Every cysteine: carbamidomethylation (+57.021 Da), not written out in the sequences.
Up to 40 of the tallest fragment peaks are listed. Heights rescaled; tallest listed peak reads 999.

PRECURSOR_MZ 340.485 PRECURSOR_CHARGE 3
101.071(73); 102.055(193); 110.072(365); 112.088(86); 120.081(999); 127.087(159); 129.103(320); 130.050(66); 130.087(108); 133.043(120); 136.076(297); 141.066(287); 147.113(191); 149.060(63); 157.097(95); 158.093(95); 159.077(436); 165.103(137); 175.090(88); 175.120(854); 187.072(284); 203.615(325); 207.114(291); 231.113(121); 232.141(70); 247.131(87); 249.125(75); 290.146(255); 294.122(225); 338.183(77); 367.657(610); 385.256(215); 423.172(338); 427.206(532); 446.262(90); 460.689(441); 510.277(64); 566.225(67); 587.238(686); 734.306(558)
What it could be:
  VGEFCHN(deam)R	very high
Formula: C42H62N14O14S | Calculated monoisotopic mass: 1018.4291 Da | Explained intensity: 69% | Taxon: Homo sapiens | Precursor neutral mass: 1018.433 Da | Residues the ladder does not order: none
Peaks accounted for:
- E immonium, 102.055
- H immonium, 110.072
- R-NH3 immonium, 112.088
- F immonium, 120.081
- a2, 129.103
- C(cam) immonium, 133.043
- b2, 157.097
- y1-NH3, 158.093
- int(GE-CO), 159.077
- y1, 175.120
- int(GE), 187.072
- y2, 290.146
- y4++, 294.122
- y5++, 367.657
- y3, 427.206
- y7++, 460.689
- y4, 587.238
- y5, 734.306

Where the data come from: Sample species: Homo sapiens. Recorded for this sample: material: colorectal tissue, microdissected cells (FFPE); clinical group: cancer. Digestion of the proteins employed trypsin. Precursor fragmentation: HCD.